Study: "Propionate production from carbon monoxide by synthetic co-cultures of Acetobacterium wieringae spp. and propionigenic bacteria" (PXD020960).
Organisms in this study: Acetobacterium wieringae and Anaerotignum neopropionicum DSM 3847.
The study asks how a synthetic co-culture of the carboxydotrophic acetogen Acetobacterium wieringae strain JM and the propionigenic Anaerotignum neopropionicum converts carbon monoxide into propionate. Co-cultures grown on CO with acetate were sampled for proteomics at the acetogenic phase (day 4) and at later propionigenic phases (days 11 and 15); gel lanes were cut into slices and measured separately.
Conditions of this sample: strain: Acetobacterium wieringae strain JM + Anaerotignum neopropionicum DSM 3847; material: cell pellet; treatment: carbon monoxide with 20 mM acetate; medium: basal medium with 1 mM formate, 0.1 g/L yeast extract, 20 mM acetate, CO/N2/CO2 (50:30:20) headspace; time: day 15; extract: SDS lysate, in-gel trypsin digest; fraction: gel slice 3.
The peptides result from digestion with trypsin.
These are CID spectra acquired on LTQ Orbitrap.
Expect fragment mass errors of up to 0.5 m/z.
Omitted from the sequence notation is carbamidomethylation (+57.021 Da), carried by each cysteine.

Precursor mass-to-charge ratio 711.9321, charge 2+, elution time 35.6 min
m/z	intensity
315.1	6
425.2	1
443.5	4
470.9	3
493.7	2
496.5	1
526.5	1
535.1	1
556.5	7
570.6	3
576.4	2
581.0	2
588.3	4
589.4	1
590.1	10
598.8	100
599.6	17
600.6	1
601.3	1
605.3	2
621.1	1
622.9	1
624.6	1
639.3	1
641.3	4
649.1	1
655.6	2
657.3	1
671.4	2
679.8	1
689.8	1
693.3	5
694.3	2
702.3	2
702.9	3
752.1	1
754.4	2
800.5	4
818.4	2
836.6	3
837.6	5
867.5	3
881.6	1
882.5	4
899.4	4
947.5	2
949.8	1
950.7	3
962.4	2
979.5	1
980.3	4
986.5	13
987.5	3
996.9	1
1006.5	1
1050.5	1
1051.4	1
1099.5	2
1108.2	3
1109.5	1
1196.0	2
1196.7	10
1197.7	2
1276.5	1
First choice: LLPLSVEDLKPAK 99%
PTMs: none
Formula: C66H115N15O19
Mass error: +0.2 ppm
Share of listed intensity explained: 65%
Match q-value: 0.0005
Source protein: ATP synthase gamma chain (atpG, A0A1F2PFK0)
Residues: 185-197
Protein's organism: Acetobacterium wieringae
Measured neutral mass: 1421.850 Da
Fragment annotation: y3 = 315.1 | y4 = 443.5 | y9++ = 493.7 | y5 = 556.5 | y11-H2O++ = 590.1 | y11++ = 598.8 | y6 = 671.4 | parent-H2O++ = 702.9 | y7 = 800.5 | b8 = 867.5 | y8-NH3 = 882.5 | y8 = 899.4 | b9 = 980.3 | y9 = 986.5 | y9 isotope = 987.5 | y10 = 1099.5 | y11 = 1196.7 | y11 isotope = 1197.7